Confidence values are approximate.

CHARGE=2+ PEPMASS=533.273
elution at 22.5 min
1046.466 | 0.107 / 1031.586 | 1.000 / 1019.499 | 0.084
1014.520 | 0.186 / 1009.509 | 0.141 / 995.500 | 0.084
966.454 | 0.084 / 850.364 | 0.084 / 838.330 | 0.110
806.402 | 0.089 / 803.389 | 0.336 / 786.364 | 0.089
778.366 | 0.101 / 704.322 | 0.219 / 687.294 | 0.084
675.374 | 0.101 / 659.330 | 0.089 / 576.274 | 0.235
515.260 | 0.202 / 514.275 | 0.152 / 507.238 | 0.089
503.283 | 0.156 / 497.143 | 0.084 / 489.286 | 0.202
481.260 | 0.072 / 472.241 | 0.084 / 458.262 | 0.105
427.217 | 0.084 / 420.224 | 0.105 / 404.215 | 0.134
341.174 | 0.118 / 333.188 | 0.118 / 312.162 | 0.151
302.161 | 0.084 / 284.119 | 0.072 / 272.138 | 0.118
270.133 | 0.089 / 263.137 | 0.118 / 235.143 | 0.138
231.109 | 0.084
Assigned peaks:
- a2, 235.14
- b2, 263.14
- y3, 333.19
- y4, 404.22
- y6, 576.27
- y7-NH3, 687.29
- y7, 704.32
- b8-H2O, 786.36
- y8, 803.39
- y9, 966.45
Best hit: VYVQGDAASR (confident, 99%)
Mods: none
Cleavages seen: 6 of 9
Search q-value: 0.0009
Neutral mass: 1064.531 Da

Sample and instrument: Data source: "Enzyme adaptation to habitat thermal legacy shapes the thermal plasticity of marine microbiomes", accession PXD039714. Recorded for this sample: organism: marine sediment microbial community; material: marine sediment proteome. The sample was digested using trypsin. Note that the instrument was TripleTOF 5600.